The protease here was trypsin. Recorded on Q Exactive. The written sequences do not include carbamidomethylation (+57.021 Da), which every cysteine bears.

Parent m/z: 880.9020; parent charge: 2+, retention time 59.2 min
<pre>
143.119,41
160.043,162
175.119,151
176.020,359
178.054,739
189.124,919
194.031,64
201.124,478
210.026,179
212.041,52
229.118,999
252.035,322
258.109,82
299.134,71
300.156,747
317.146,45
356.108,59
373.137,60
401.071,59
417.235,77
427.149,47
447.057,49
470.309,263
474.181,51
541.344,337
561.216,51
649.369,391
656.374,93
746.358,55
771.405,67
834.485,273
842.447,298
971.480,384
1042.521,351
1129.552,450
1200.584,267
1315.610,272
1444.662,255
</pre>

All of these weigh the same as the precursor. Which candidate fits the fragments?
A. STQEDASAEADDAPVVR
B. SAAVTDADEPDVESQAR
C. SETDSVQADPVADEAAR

The answer is A, STQEDASAEADDAPVVR. b and y ions with a match: 14 for A, 1 for B and 1 for C.

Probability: 99%
Peaks accounted for:
y1: 175.119
b3-H2O: 299.134
b3: 317.146
internal-QED: 373.137
y4: 470.309
internal-TQED: 474.181
y5: 541.344
b5: 561.216
y6: 656.374
y7: 771.405
y8: 842.447
y9: 971.480
y10: 1042.521
y11: 1129.552
y12: 1200.584
y13: 1315.610
y14: 1444.662